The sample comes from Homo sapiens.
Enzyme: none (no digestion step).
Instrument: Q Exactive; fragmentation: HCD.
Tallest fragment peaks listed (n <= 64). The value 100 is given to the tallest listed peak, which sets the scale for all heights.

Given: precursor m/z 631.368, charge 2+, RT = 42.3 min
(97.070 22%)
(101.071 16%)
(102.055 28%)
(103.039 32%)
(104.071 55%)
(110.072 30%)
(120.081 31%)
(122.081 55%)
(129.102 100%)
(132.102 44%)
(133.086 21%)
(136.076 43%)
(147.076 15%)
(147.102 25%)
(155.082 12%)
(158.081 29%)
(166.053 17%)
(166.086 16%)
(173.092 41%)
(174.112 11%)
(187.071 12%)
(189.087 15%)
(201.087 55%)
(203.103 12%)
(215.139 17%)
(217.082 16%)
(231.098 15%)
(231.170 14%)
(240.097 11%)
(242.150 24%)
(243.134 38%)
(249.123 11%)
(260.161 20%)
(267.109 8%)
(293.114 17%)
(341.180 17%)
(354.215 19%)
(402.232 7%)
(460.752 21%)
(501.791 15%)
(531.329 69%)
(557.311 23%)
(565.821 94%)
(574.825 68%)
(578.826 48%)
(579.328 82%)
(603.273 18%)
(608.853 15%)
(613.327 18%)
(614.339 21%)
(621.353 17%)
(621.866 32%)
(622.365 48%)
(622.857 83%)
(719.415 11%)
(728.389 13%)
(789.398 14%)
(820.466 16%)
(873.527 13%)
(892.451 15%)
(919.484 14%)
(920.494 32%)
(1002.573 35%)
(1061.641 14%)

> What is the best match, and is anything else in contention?
AELKRKFEQL 99%

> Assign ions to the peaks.
imm. Q = 101.071, imm. E = 102.055, imm. F = 120.081, y1 = 132.102, a2 = 173.092, b2 = 201.087, y2-H2O = 242.150, y2-NH3 = 243.134, y2 = 260.161, b8²⁺ = 501.791, y8²⁺ = 531.329, b9-NH3²⁺ = 557.311, b9²⁺ = 565.821, precursor-H2O²⁺ = 622.365, precursor-NH3²⁺ = 622.857, y6 = 820.466, b7 = 873.527, b8 = 1002.573, y8 = 1061.641

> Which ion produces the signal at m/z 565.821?
The signal at m/z 565.821 corresponds to b9²⁺, namely the first 9 residues (AELKRKFEQ), charge 2+.

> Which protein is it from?
Polyadenylate-binding protein 4 (PABPC4, Q13310), residues 274 to 283.

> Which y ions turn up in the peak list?
y1, y2, y6 and y8.